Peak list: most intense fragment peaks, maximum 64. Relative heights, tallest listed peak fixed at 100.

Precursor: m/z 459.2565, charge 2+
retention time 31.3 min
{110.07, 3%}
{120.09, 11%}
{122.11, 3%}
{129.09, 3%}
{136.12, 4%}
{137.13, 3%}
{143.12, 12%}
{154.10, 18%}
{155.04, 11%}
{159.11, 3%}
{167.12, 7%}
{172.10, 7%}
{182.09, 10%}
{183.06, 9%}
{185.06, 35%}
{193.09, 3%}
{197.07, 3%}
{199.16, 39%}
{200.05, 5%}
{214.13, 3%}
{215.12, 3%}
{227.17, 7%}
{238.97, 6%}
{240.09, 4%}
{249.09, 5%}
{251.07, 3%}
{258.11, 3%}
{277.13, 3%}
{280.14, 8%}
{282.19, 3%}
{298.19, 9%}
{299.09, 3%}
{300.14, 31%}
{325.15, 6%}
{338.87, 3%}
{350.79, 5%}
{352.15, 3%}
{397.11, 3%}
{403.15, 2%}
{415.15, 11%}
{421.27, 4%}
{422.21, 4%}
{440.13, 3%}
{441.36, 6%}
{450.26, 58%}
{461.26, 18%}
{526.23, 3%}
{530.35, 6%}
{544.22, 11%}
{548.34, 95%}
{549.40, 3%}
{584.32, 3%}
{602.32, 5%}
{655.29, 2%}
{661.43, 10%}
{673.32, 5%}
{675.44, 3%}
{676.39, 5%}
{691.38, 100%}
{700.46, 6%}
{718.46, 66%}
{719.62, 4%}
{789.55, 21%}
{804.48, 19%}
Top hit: QAGLSYIR(+10)
Estimated confidence: almost certain
Modifications: a heavy SILAC label on R8
Calculated monoisotopic mass: 916.5006 Da
Error: -2.3 ppm
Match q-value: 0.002
Precursor neutral mass: 916.498 Da
Interpreted peaks:
{110.07, 3%} [unassigned]
{120.09, 11%} [unassigned]
{122.11, 3%} [unassigned]
{129.09, 3%} [unassigned]
{136.12, 4%} [imm(Y)]
{137.13, 3%} [unassigned]
{143.12, 12%} [unassigned]
{154.10, 18%} [unassigned]
{155.04, 11%} [unassigned]
{159.11, 3%} [unassigned]
{167.12, 7%} [y(1)-H2O]
{172.10, 7%} [a(2)]
{182.09, 10%} [b(2)-H2O]
{183.06, 9%} [unassigned]
{185.06, 35%} [y(1)]
{193.09, 3%} [unassigned]
{197.07, 3%} [unassigned]
{199.16, 39%} [unassigned]
{200.05, 5%} [unassigned]
{214.13, 3%} [unassigned]
{215.12, 3%} [unassigned]
{227.17, 7%} [unassigned]
{238.97, 6%} [unassigned]
{240.09, 4%} [unassigned]
{249.09, 5%} [unassigned]
{251.07, 3%} [unassigned]
{258.11, 3%} [unassigned]
{277.13, 3%} [unassigned]
{280.14, 8%} [unassigned]
{282.19, 3%} [unassigned]
{298.19, 9%} [y(2)]
{299.09, 3%} [unassigned]
{300.14, 31%} [unassigned]
{325.15, 6%} [unassigned]
{338.87, 3%} [unassigned]
{350.79, 5%} [unassigned]
{352.15, 3%} [b(4)-H2O]
{397.11, 3%} [unassigned]
{403.15, 2%} [unassigned]
{415.15, 11%} [unassigned]
{421.27, 4%} [unassigned]
{422.21, 4%} [unassigned]
{440.13, 3%} [unassigned]
{441.36, 6%} [unassigned]
{450.26, 58%} [precursor-H2O 2+]
{461.26, 18%} [y(3)]
{526.23, 3%} [unassigned]
{530.35, 6%} [y(4)-H2O]
{544.22, 11%} [unassigned]
{548.34, 95%} [y(4)]
{549.40, 3%} [y(4) isotope]
{584.32, 3%} [unassigned]
{602.32, 5%} [b(6)-H2O]
{655.29, 2%} [unassigned]
{661.43, 10%} [y(5)]
{673.32, 5%} [unassigned]
{675.44, 3%} [unassigned]
{676.39, 5%} [unassigned]
{691.38, 100%} [unassigned]
{700.46, 6%} [y(6)-H2O]
{718.46, 66%} [y(6)]
{719.62, 4%} [y(6) isotope]
{789.55, 21%} [y(7)]
{804.48, 19%} [unassigned]

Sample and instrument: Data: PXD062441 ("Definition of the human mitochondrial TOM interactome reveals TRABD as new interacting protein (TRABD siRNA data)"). Organism: Homo sapiens. Conditions of this sample: strain: HEK293 Flp-In T-REx; material: whole cell lysate; medium: SILAC DMEM high glucose with 10% dialyzed FBS; time: 72 h after siRNA transfection; silac mix: TRABD siRNA versus non-targeting siRNA. Proteins were subjected to digestion with trypsin. Data were collected with HCD fragmentation on Orbitrap Ascend. Fragment tolerance: 0.5 m/z.